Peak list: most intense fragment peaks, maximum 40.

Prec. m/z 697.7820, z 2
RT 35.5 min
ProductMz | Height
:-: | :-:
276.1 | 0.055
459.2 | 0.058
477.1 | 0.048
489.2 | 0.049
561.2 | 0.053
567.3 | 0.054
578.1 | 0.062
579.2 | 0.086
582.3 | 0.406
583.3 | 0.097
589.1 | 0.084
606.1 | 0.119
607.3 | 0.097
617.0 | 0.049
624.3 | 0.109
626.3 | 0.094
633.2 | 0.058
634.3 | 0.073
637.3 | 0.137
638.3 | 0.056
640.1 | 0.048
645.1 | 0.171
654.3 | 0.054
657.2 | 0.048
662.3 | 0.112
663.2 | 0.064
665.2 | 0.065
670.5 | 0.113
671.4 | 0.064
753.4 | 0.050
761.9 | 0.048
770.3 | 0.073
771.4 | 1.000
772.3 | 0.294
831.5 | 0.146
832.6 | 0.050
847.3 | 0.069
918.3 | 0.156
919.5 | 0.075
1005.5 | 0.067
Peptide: DC(+57.02)NSFPGGASSC(+57.02)K(+8.01) (secure)
Molecular formula: C48[13C]6H83N15[15N]2O22S2
Share of listed intensity explained: 45%
Backbone bonds with an ion: 5 of 12
Organism: Homo sapiens
Order taken from the database: D1-C2, P6-A9, S10-K13
Peaks accounted for:
- 276.1: b2
- 459.2: b4-H2O
- 477.1: b4
- 489.2: y4
- 606.1: b5-H2O
- 624.3: b5
- 657.2: y7-NH3
- 753.4: y8-H2O
- 771.4: y8
- 772.3: y8 M+1
- 918.3: y9
- 1005.5: y10

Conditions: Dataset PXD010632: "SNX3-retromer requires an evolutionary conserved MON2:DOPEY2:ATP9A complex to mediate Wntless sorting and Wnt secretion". Sample: Homo sapiens. Recorded for this sample: strain: RPE-1; material: cell lysate; extract: GFP nanotrap immunoprecipitation; silac channels: GFP (light), GFP-SNX3 (medium), GFP-SNX12 (heavy). Proteins were digested with trypsin. The instrument was LTQ Orbitrap Velos, and the fragmentation method was CID. The fragment scans are low resolution (about ±0.5 m/z).